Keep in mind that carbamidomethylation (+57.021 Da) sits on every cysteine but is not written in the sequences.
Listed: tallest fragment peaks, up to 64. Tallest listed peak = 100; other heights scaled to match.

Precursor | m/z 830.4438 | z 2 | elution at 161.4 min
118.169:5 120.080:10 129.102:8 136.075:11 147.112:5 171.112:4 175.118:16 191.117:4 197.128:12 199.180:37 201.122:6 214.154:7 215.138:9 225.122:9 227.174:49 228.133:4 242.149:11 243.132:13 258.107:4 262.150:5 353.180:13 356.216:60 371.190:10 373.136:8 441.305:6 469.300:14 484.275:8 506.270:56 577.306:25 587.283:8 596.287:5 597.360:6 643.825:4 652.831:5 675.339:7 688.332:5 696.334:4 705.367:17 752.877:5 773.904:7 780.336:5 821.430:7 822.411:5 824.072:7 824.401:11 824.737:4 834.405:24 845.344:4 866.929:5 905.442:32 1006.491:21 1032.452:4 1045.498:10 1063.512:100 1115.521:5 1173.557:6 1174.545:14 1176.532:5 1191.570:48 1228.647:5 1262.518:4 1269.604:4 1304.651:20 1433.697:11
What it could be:
1. LLELQGTAEQAPFSR (90%)
Elemental formula: C73H118N20O24
Theoretical neutral mass: 1658.8628 Da
Error: +6.2 ppm
Intensity explained: 82%
Cleavages seen: 12 of 14
Neutral mass: 1658.873 Da
Order not fixed by the main ion series: P12-F13
Matched peaks:
ion	m/z
imm(F)	120.080
y1	175.118
a2	199.180
LQ-CO internal	214.154
LE-CO internal	215.138
LE-H2O internal	225.122
b2	227.174
LQ internal	242.149
LE internal	243.132
EQ internal	258.107
y2	262.150
ELQ-H2O internal	353.180
b3	356.216
ELQ internal	371.190
a4	441.305
b4	469.300
LELQ internal	484.275
y4	506.270
y5	577.306
y11-H2O++	587.283
y11++	596.287
b5	597.360
y12-H2O++	643.825
y12++	652.831
y6-NH3	688.332
y6	705.367
p-H2O++	821.430
y7	834.405
y8	905.442
y9	1006.491
y10-H2O	1045.498
y10	1063.512
y11-H2O	1173.557
y11-NH3	1174.545
y11	1191.570
y12	1304.651
y13	1433.697

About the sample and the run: The sample: organism: Synechococcus; treatment: cyanophage infection. The digest was prepared with trypsin. Fragmentation was carried out by HCD, with Q Exactive as the instrument.